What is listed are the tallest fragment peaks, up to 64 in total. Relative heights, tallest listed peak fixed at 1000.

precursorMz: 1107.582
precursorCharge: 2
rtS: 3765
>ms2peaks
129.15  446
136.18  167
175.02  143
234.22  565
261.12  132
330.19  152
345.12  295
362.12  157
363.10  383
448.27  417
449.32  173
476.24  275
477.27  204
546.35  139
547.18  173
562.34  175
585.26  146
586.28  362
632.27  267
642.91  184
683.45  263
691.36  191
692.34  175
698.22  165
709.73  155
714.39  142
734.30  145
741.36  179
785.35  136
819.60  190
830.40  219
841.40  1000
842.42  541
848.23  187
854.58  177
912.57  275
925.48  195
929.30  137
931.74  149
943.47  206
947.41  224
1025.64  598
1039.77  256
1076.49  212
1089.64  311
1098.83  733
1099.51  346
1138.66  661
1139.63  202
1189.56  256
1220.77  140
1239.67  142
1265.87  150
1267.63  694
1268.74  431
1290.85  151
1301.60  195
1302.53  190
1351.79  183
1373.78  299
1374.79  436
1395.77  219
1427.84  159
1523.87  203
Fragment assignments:
841.40 → b7
1098.83 → p-H2O++
1267.63 → b11
1138.66 → b10
1025.64 → b9
234.22 → y2
842.42 → b7 isotope
129.15 → y1-H2O
1268.74 → b11 isotope
363.10 → y3
586.28 → y10-H2O++
1099.51 → p-NH3++
1373.78 → y12
345.12 → y3-H2O
912.57 → b8
476.24 → y4
1189.56 → y10
947.41 → y8
1395.77 → b12
1076.49 → y9
1523.87 → b13
1139.63 → b10 isotope
691.36 → y6
585.26 → a5
1239.67 → a11
Matches:
1. VVERELDALLEQQNTIESK, 99%
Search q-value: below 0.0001
Source protein: Conserved oligomeric Golgi complex subunit 4 (COG4, Q9H9E3)

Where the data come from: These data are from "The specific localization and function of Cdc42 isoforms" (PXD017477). The sample comes from Homo sapiens. Protease: trypsin. The spectra come from Orbitrap Fusion, and fragmentation was by HCD. Fragment tolerance: 0.5 m/z.